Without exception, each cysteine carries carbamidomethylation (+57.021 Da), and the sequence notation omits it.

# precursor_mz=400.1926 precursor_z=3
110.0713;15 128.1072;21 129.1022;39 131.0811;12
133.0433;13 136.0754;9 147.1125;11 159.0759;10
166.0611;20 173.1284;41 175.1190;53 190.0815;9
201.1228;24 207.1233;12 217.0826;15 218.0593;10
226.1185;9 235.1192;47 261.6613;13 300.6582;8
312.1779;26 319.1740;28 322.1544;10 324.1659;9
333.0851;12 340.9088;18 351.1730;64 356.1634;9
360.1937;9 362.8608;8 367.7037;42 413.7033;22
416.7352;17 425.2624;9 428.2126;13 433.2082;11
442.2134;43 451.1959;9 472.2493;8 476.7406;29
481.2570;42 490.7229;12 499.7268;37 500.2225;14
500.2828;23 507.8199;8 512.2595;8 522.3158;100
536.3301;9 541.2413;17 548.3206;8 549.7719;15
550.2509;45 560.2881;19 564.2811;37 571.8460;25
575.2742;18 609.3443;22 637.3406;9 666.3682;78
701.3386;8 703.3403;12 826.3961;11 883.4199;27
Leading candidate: VTDGCGSPLHR (99%)
Modified residues: only the fixed ones
Calculated mass: 1197.5561 Da
Error: -0.1 ppm
Backbone bonds with an ion: 10 of 10
Residues the ladder does not order: none
Annotation:
522.3158 y(4)
666.3682 y(6)
175.1190 y(1)
550.2509 y(10)++
442.2134 y(8)++
173.1284 a(2)
499.7268 y(9)++
883.4199 y(8)
312.1779 y(2)
201.1228 b(2)
609.3443 y(5)
413.7033 y(7)++
541.2413 y(10)-H2O++
217.0826 TD internal
110.0713 immonium H
133.0433 immonium C(cam)
261.6613 y(4)++
490.7229 y(9)-H2O++
333.0851 DGC internal
433.2082 y(8)-H2O++
826.3961 y(7)
218.0593 GC internal
425.2624 y(3)

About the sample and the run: Precursors were fragmented using HCD. No biological sample was used; the peptides were synthesised.